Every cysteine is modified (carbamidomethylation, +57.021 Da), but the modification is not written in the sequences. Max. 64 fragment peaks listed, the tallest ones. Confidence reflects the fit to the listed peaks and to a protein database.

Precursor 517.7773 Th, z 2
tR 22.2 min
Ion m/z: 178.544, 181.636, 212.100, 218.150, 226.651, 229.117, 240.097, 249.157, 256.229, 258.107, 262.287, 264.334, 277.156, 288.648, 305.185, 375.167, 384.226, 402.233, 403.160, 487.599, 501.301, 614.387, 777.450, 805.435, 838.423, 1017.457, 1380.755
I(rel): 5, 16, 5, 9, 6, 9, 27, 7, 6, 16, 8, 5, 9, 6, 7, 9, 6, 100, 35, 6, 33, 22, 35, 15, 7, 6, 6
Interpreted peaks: 218.150: y2; 240.097: b2-H2O; 249.157: internal YL-CO; 258.107: b2; 277.156: internal YL; 305.185: y3; 384.226: y4-H2O; 402.233: y4; 403.160: b3-H2O; 501.301: y5; 614.387: y6; 777.450: y7
Rank 1: EQYLVPSAK [firm, 99%]
Monoisotopic mass: 1033.5444 Da
Backbone bonds with an ion: 6 of 8
From protein: Lon protease homolog, mitochondrial (PIM1, P36775)
Location: 781-789
Protein's organism: Saccharomyces cerevisiae
Observed mass: 1033.540 Da
Specificity: one end was not made by the enzyme

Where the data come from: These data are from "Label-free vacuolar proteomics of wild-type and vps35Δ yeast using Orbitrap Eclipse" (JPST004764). Organism of origin: Saccharomyces cerevisiae. Sample conditions: strain: BY4741; material: isolated vacuoles; genotype: vps35 deletion; time: stationary phase. Enzymatic digestion was performed using trypsin. Instrument: Orbitrap Eclipse (fragmentation by HCD).